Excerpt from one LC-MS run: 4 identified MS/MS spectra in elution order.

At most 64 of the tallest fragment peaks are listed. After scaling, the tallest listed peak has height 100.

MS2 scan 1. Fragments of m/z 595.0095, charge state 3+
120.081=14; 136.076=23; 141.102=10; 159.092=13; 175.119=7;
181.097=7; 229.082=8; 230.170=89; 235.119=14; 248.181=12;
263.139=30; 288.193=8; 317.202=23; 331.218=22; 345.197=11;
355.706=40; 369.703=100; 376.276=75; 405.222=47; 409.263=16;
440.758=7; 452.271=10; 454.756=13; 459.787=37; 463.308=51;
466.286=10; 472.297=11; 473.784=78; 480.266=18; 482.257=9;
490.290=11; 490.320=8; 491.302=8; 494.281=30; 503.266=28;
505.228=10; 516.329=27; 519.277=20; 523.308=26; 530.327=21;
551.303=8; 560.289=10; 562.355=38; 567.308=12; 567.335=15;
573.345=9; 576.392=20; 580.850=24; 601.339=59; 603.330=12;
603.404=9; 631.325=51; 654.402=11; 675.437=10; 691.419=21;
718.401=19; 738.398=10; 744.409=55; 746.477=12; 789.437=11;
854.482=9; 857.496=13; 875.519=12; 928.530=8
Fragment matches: y1 +K(+229.16) 376.276; y2 +W 562.355; y3 +L 675.437; y4 +A 746.477; y5 +E 875.519; b2 +(+229.16)-LE 472.297; b3 +E 601.339; b4 +H 738.398; b4^2+ 369.703; b5^2+ +A 405.222; b6^2+ +V 454.756; b7^2+ +E 519.277; a3 573.345; immonium W 159.092; intact tag 230.170
Ranked matches:
* (+229.16)-LEEHAVEALWK(+229.16) [confident, 99%]
Bonds covered: 9 of 10
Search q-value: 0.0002

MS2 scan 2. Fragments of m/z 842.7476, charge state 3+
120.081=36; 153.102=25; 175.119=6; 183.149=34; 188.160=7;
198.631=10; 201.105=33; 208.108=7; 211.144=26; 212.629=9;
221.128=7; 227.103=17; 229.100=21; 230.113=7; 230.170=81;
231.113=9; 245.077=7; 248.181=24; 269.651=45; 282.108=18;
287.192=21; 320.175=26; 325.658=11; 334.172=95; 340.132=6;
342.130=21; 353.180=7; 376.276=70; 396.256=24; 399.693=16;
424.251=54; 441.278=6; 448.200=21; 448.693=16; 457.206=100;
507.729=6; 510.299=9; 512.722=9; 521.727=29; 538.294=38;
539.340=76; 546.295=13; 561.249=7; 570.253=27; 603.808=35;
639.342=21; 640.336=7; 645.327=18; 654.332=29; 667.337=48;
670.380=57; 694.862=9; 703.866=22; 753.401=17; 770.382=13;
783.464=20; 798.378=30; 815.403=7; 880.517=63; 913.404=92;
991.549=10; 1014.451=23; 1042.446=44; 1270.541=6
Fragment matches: y1 +K(+229.16) 376.276; y2 +Y 539.340; y3 +M 670.380; y4 +L 783.464; y5 +P 880.517; b1 +(+229.16)-G 287.192; b2 +H 424.251; b2^2+ 212.629; b3 +N 538.294; b3^2+ 269.651; b4 +E 667.337; b4^2+ 334.172; b5 +M 798.378; b5^2+ 399.693; b6 +D 913.404; b6^2+ 457.206; b7 +E 1042.446; b7^2+ 521.727; b8^2+ +P 570.253; b9 +M 1270.541; y6-17 991.549; b4-17^2+ 325.658; b6-18^2+ 448.200; b6-17^2+ 448.693; b7-18^2+ 512.722; b8-18^2+ 561.249; a2 396.256; a3 510.299; a4 639.342; a5 770.382; a7 1014.451; int PL-28 183.149; int PM-28 201.105; int PL 211.144; int EP 227.103; int PM 229.100; int TQ 230.113; int DE 245.077; int DEP 342.130; immonium F 120.081; intact tag 230.170
Ranked matches:
* (+229.16)-GHNEMDEPMFTQPLMYK(+229.16) [confident, 99%]
Bonds covered: 14 of 16
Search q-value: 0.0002

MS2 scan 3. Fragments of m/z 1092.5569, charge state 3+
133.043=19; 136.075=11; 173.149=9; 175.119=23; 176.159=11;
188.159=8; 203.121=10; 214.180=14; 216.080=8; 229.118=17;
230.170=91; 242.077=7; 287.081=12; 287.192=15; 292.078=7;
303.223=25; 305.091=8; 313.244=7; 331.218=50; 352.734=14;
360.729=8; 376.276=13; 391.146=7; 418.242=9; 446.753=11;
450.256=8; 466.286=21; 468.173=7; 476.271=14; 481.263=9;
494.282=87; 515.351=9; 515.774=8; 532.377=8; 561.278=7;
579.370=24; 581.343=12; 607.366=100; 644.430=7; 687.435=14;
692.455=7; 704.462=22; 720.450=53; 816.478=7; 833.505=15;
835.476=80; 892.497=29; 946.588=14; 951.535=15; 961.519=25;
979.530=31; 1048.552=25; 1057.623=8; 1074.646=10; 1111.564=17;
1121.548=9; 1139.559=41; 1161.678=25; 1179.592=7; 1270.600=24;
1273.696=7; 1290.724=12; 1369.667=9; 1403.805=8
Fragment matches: y1 +R 175.119; y2 +K(+229.16) 532.377; y4 +AT 704.462; y4^2+ 352.734; y5 +E 833.505; y6 +L 946.588; y7 +Q 1074.646; y8 +S 1161.678; y8^2+ 581.343; y9 +E 1290.724; y10 +L 1403.805; b1 +(+229.16)-T 331.218; b2 +Y 494.282; b3 +L 607.366; b4 +L 720.450; b5 +D 835.476; b6 +G 892.497; b7 +S 979.530; b8 +C(+57.02) 1139.559; b9 +M 1270.600; b10 +V 1369.667; y2-17 515.351; y4-17 687.435; y5-17 816.478; y7-17 1057.623; y9-17 1273.696; b2-18 476.271; b7-18 961.519; b8-18 1121.548; a1 303.223; a2 466.286; a3 579.370; a4 692.455; a7 951.535; a8 1111.564; int LD 229.118; int GSC(+57.02)-18 287.081; int C(+57.02)M 292.078; int GSC(+57.02) 305.091; int C(+57.02)MV 391.146; immonium C(cam) 133.043; immonium Y 136.075; intact tag 230.170
Ranked matches:
* (+229.16)-TYLLDGSC(+57.02)MVEESGTLESQLEATK(+229.16)R [confident, 99%]
Bonds covered: 19 of 24
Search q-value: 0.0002

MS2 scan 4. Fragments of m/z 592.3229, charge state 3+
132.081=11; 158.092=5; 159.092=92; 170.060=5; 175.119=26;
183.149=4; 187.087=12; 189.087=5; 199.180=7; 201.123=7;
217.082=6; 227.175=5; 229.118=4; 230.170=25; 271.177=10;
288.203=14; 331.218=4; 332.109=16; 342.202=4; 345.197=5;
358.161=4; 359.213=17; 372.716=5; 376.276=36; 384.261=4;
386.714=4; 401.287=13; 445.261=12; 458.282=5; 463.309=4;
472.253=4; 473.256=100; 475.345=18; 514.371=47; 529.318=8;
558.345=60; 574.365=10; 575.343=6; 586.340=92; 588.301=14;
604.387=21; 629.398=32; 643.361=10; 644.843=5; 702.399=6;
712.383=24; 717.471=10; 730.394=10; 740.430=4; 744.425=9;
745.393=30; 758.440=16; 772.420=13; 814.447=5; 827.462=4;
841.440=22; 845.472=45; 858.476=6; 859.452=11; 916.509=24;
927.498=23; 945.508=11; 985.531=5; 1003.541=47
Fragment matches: y1 +R 175.119; y2 +L 288.203; y3 +L 401.287; y4 +L 514.371; y5 +D 629.398; y6 +E 758.440; y7 +S 845.472; y8 +A 916.509; y9 +S 1003.541; b1 +(+229.16)-E 359.213; b2 +N 473.256; b3 +L 586.340; b4 +W 772.420; b5 +S 859.452; y1-17 158.092; y2-17 271.177; y3-17 384.261; y6-18 740.430; y7-18 827.462; y9-18 985.531; b5-18 841.440; a1 331.218; a2 445.261; a3 558.345; a4 744.425; int SE-28 189.087; int LL-28 199.180; int DL-28 201.123; int SE 217.082; int LL 227.175; int DL 229.118; int SED 332.109; int DLL 342.202; int EDL 358.161; immonium W 159.092; intact tag 230.170
Ranked matches:
* (+229.16)-ENLWSASEDLLLR [confident, 99%]
Bonds covered: 12 of 12
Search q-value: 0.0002
Probably co-isolated: (+229.16)-DLATDLSLIEVK(+229.16), 3+, precursor 592.36. Ions: y1 376.276; b2 458.282; y2 475.345; b3 529.318; y3 604.387; y4 717.471; b5 745.393; b6 858.476; b7 945.508

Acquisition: Species sampled: Rattus norvegicus. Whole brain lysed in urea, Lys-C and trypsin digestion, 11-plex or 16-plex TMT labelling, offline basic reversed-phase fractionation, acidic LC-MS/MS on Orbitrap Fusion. Conditions of this sample: material: whole brain. Protein digestion was performed with trypsin. Instrument: Orbitrap Fusion (fragmentation by HCD).